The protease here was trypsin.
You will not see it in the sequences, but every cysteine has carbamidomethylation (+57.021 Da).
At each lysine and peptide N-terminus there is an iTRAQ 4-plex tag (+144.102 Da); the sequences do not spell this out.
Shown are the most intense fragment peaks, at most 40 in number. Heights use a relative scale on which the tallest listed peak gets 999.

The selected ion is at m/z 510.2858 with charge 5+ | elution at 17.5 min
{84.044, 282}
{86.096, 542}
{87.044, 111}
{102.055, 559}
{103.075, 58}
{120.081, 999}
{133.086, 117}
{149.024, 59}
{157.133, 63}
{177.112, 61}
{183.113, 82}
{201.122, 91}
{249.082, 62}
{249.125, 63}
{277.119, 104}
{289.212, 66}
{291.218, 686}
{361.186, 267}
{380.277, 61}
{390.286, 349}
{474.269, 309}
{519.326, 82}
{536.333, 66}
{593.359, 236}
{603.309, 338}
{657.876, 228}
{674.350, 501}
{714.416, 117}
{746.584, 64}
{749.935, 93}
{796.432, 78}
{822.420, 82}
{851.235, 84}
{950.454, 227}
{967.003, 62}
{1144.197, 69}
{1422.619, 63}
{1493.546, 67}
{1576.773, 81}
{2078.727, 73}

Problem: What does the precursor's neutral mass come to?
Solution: By the relation M = (m/z − 1.00728) × 5, M is 2546.393 Da.

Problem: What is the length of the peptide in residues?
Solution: The peptide is 20 residues long.

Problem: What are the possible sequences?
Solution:
1. SELEAFEVALENVRPTVEVK (confident, 99%)

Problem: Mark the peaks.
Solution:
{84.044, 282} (imm E-H2O)
{86.096, 542} (imm L/I)
{87.044, 111} (?)
{102.055, 559} (imm E)
{103.075, 58} (?)
{120.081, 999} (imm F)
{133.086, 117} (?)
{149.024, 59} (?)
{157.133, 63} (?)
{177.112, 61} (?)
{183.113, 82} (TV-H2O internal)
{201.122, 91} (TV internal)
{249.082, 62} (?)
{249.125, 63} (FE-CO internal)
{277.119, 104} (FE internal)
{289.212, 66} (?)
{291.218, 686} (y1)
{361.186, 267} (b2)
{380.277, 61} (?)
{390.286, 349} (y2)
{474.269, 309} (b3)
{519.326, 82} (y3)
{536.333, 66} (y8^2+)
{593.359, 236} (y9^2+)
{603.309, 338} (b4)
{657.876, 228} (y10^2+)
{674.350, 501} (b5)
{714.416, 117} (y11^2+)
{746.584, 64} (?)
{749.935, 93} (y12^2+)
{796.432, 78} (?)
{822.420, 82} (?)
{851.235, 84} (?)
{950.454, 227} (b7)
{967.003, 62} (?)
{1144.197, 69} (?)
{1422.619, 63} (?)
{1493.546, 67} (?)
{1576.773, 81} (?)
{2078.727, 73} (?)

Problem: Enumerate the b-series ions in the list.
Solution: b2, b3, b4, b5 and b7.

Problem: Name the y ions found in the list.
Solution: y1, y2, y3, y8, y9, y10, y11 and y12.

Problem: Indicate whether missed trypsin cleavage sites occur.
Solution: No missed cleavages.